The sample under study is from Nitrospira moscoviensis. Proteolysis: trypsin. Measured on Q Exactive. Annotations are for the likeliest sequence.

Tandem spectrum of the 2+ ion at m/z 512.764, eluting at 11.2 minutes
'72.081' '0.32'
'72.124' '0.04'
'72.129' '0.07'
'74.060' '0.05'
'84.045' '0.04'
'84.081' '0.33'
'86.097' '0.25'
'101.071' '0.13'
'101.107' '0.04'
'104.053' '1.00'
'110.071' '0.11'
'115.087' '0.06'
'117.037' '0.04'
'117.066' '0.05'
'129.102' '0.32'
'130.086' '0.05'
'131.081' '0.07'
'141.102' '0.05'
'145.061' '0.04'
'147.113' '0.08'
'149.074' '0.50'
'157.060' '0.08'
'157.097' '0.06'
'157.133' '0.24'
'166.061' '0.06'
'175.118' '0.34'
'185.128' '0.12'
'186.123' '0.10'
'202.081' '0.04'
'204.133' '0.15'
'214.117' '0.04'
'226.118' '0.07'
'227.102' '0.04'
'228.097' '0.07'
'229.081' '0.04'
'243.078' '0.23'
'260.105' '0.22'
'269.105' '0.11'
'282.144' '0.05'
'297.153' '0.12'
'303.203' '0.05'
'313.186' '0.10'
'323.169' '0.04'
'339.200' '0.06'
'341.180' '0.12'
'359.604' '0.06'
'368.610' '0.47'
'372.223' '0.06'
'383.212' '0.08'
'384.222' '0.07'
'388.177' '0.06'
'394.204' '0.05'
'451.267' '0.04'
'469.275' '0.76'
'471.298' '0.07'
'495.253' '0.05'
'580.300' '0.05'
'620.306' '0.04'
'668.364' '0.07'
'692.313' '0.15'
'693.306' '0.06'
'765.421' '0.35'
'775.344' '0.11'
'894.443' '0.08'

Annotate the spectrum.
104.053 M immonium, 469.275 y(4), 765.421 y(7), 84.081 K-NH3 immonium, 129.102 y(1)-H2O, 243.078 b(2)-NH3, 260.105 b(2), 101.071 Q immonium, 297.153 QPA internal, 383.212 y(7)++, 147.113 y(1), 668.364 y(6), 372.223 y(3), 130.086 y(1)-NH3, 580.300 y(5)-NH3, 394.204 PAQP internal, 323.169 QPP internal, 84.045 Q-NH3 immonium, 451.267 y(4)-H2O, 101.107 K immonium

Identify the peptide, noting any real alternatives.
  MQPAQPPQK - almost certain, 99%

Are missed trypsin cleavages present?
No.